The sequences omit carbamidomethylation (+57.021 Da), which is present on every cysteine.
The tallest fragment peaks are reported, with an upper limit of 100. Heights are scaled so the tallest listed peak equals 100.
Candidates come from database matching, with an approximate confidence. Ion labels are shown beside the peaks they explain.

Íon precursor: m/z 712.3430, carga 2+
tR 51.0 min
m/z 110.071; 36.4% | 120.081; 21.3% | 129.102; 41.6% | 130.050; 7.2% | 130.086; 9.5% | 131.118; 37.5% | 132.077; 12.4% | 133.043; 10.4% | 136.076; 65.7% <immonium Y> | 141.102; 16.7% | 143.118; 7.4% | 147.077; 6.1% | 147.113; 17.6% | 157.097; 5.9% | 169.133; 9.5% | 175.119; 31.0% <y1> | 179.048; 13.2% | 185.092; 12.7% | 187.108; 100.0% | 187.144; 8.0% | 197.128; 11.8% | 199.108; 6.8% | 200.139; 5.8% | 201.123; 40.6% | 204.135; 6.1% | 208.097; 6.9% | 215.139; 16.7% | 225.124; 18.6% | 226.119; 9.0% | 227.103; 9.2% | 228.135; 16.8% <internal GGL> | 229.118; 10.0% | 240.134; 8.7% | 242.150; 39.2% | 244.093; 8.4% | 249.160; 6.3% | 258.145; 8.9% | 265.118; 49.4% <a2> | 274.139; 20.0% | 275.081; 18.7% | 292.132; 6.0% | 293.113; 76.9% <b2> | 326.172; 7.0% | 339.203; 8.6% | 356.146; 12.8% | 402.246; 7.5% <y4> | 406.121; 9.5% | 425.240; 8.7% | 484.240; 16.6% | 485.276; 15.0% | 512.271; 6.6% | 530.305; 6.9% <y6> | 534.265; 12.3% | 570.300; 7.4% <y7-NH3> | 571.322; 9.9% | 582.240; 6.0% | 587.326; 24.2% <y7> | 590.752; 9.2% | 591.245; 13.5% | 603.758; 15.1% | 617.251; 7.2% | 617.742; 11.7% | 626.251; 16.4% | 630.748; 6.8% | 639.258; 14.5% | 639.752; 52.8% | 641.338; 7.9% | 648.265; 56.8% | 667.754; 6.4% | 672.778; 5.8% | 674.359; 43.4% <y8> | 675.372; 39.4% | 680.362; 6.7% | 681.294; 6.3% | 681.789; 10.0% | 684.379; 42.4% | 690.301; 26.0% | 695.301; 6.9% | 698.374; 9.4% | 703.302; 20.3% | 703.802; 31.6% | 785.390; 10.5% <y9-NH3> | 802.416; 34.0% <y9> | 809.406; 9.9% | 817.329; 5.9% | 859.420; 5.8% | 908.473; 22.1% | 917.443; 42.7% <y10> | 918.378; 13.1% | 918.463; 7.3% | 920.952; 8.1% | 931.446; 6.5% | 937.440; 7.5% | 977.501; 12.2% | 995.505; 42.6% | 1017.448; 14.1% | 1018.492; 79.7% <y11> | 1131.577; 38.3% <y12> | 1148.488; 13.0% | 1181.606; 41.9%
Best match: YEITDQSGGAGGLR
Match confidence: 99%
Other candidates: n/a
PTMs: none
Molecular formula: C59H94N18O23
Calculated mass: 1422.6739 Da
Precursor mass error: -1.7 ppm
Intensity explained: 28%
From protein: Transmembrane emp24 domain-containing protein 10 (TMED10, Q5E971)

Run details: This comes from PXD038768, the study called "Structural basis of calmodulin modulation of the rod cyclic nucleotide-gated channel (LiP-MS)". Sample origin: Bos taurus. Experimental condition: material: rod outer segment membranes. Protease for the digest: trypsin. Run on Orbitrap Exploris 480, fragmented with HCD.